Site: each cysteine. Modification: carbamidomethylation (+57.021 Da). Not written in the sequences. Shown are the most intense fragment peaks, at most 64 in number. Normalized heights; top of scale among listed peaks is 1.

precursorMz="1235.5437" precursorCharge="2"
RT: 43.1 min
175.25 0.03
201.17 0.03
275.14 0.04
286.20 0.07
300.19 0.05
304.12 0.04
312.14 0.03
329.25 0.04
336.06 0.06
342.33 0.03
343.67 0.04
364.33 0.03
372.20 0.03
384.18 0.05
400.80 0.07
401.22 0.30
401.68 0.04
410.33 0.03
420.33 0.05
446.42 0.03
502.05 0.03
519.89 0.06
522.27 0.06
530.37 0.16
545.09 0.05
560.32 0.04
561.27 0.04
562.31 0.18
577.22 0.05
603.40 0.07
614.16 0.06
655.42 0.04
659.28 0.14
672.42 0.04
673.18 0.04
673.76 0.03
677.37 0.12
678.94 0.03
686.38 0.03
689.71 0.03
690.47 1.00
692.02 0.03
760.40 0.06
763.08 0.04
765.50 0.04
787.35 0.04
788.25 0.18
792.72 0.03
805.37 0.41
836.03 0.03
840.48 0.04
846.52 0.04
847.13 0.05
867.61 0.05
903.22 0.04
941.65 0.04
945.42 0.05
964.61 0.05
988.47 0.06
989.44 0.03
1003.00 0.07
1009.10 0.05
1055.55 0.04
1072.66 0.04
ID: REDEEESLNEVGYDDIGGCRK
Match confidence: firm, 99%
Not ruled out: n/a
Modified residues: only the fixed ones | Elemental formula: C99H156N30O42S | Theoretical neutral mass: 2469.0714 Da | Matched intensity: 51% | Backbone bonds with an ion: 8 of 20 | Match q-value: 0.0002 | Source protein: Transitional endoplasmic reticulum ATPase (Vcp, Q01853) | Position in protein: 191-211 | Species: Mus musculus
Identified fragments: 384.18 [b3-NH3], 401.22 [b3], 530.37 [b4], 560.32 [y5-NH3], 577.22 [y5], 659.28 [b5], 672.42 [y6-H2O], 690.47 [y6], 760.40 [a6], 788.25 [b6], 805.37 [y7], 988.47 [b8], 989.44 [b8 isotope]

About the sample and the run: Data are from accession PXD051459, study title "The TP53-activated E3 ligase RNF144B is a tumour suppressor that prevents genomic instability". Species: Mus musculus. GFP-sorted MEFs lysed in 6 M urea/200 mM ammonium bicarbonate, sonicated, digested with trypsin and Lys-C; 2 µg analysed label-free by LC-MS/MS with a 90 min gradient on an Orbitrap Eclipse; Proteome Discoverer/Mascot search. Experimental condition: material: oncogene-expressing (E1A, HRas G12V) mouse embryonic fibroblasts; genotype: control shRNA (Renilla); medium: DMEM with 10% FBS. Proteins were subjected to digestion with trypsin. Which instrument and fragmentation? Orbitrap Eclipse and HCD. Fragment m/z values are accurate only to about 0.5.